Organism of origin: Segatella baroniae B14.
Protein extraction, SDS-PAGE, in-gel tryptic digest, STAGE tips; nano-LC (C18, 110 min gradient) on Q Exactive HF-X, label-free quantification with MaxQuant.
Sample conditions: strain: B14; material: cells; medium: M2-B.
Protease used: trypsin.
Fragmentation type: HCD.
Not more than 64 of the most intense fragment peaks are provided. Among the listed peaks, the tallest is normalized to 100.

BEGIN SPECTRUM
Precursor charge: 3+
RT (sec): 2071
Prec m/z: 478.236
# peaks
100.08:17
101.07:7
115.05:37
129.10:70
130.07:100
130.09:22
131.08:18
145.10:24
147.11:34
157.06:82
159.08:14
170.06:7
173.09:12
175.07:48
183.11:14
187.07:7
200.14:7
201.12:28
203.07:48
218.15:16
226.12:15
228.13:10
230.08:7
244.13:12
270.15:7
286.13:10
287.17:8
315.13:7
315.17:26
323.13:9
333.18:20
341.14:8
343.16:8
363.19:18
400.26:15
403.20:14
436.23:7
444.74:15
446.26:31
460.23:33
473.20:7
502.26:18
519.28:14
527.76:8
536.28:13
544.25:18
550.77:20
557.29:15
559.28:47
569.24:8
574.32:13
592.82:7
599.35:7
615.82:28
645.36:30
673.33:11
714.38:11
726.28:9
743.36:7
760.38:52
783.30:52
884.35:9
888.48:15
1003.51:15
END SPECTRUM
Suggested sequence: SDLNDKDAQLS(fo)AK, high
Formula: C58H97N17O25 | Explained intensity: 54% | Cleavages seen: 12 of 12 | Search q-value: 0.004 | Protein: Putative immunoreactive 43 kDa antigen PG32 (PBR_2501, D8DZE1) | Position in protein: 233-245
Fragment ions:
* 147.11 = y1
* 218.15 = y2
* 333.18 = y3
* 446.26 = y4
* 574.32 = y5
* 645.36 = y6
* 760.38 = y7
* 888.48 = y8
* 444.74 = y8 2+
* 1003.51 = y9
* 502.26 = y9 2+
* 559.28 = y10 2+
* 615.82 = y11 2+
* 673.33 = y12 2+
* 203.07 = b2
* 550.77 = b10 2+
* 129.10 = y1-H2O
* 130.09 = y1-NH3
* 200.14 = y2-H2O
* 201.12 = y2-NH3
* 315.17 = y3-H2O
* 557.29 = y5-NH3
* 743.36 = y7-NH3
* 436.23 = y8-NH3 2+
* 175.07 = a2
* 159.08 = internal DA-CO
* 187.07 = internal DA
* 228.13 = internal LN
* 230.08 = internal ND
* 244.13 = internal DK
* 315.13 = internal DAQ
* 343.16 = internal DLN
* 473.20 = internal NDKD
* 101.07 = imm Q